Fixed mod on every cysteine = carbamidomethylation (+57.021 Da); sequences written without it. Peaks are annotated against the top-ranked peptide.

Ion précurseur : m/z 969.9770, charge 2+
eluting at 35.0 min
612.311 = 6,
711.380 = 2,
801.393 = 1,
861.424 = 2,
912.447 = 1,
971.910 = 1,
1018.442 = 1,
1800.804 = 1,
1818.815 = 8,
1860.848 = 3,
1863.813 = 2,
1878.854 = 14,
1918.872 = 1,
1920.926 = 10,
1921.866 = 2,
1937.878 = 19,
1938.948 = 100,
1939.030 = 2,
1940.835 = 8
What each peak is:
612.311,y_5
711.380,y_6
912.447,y_8
1938.948,parent
Proposed peptides:
1. EKNANGNWLNSVPNPER 0.60
Measured neutral mass: 1937.939 Da

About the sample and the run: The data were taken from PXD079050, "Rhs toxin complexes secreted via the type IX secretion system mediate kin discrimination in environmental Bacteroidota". Taxonomy: Chryseobacterium nematophagum. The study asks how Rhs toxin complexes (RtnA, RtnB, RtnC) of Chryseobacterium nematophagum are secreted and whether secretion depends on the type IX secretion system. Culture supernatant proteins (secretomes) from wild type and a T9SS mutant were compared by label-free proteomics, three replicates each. Sample details: material: culture supernatant (secreted proteins); time: overnight culture; extract: TCA precipitation. Proteolysis was carried out with trypsin. Measured on timsTOF HT.